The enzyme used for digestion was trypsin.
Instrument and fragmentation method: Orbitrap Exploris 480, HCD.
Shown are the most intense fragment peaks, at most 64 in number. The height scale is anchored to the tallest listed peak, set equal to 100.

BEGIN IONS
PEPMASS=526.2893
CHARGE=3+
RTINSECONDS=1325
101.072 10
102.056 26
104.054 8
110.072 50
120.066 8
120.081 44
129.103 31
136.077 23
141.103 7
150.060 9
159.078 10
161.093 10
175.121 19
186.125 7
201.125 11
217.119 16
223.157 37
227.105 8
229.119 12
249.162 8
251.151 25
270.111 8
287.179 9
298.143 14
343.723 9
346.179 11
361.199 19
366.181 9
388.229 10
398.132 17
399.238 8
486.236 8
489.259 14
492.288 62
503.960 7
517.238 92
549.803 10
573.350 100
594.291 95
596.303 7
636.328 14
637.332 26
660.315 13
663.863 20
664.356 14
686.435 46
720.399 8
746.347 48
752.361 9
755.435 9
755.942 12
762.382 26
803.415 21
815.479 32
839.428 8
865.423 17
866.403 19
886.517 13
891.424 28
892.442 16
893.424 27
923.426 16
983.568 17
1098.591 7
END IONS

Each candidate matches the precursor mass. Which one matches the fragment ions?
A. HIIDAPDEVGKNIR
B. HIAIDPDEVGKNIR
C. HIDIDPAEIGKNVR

Selected: C, HIDIDPAEIGKNVR. How many b and y ions does each candidate match? 11 for A, 9 for B and 20 for C.

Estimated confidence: 99%
Marked peaks:
  573.350 y5
  594.291 b5
  492.288 y9^2
  110.072 H immonium
  686.435 y6
  223.157 a2
  815.479 y7
  891.424 b8
  762.382 b7
  102.056 E immonium
  251.151 b2
  663.863 y12^2
  175.121 y1
  983.568 y9
  298.143 int PAE
  886.517 y8
  229.119 int ID
  346.179 b6^2
  201.125 int ID-CO
  549.803 y10^2
  388.229 y3
  287.179 y5^2
  343.723 y6^2
  366.181 b3
  399.238 y7-H2O^2
  720.399 y13^2
  1098.591 y10
  186.125 int GK